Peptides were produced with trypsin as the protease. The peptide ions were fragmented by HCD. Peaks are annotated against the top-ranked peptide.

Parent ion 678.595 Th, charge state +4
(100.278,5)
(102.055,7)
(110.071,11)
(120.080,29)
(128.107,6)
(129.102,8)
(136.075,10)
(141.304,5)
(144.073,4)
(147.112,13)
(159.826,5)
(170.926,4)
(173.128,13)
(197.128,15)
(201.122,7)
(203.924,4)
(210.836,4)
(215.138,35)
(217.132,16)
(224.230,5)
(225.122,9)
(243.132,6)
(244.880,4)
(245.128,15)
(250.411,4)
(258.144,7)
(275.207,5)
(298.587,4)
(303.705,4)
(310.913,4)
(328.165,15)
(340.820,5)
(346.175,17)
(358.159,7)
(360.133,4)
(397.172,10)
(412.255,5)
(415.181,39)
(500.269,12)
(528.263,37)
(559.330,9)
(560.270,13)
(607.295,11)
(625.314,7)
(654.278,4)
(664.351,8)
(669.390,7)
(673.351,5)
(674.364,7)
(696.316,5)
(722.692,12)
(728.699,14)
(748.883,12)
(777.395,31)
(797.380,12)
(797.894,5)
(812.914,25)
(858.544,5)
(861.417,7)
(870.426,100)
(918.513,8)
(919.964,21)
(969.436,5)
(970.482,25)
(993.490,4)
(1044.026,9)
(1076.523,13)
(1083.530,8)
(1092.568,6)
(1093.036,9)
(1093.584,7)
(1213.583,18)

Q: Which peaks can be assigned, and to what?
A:
870.426: y15²⁺
415.181: b4
528.263: b5
215.138: a2
777.395: y13²⁺
120.080: F immonium
970.482: y17²⁺
812.914: y14²⁺
919.964: y16²⁺
1213.583: y9
346.175: PFT internal
217.132: PF-CO internal
245.128: PF internal
328.165: PFT-H2O internal
728.699: y19³⁺
560.270: PFTVD internal
173.128: TV-CO internal
1076.523: y8
147.112: y1
748.883: y12²⁺
500.269: a5
607.295: y9²⁺
110.071: H immonium
397.172: b4-H2O
1044.026: y18²⁺
559.330: y4
225.122: b2-H2O
129.102: y1-H2O
1083.530: y19-H2O²⁺
625.314: b6
358.159: b3
201.122: TV internal
102.055: a1
674.364: y5
861.417: y15-H2O²⁺
243.132: b2
275.207: y2

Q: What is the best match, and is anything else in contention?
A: [Acetyl]-SLDGIPFTVDAGGLIHC[Carbamidomethyl]IEDFHKK, near certain, 99%

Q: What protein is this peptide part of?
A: Lipoma-preferred partner (LPP, Q93052), residues 508 to 531.

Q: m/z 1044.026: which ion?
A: Ion y18²⁺ is the peak at m/z 1044.026: the last 18 residues (FTVDAGGLIHCIEDFHKK), charge 2+.

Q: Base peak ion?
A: The ion at m/z 870.426 is y15²⁺, corresponding to the last 15 residues (DAGGLIHCIEDFHKK), charge 2+.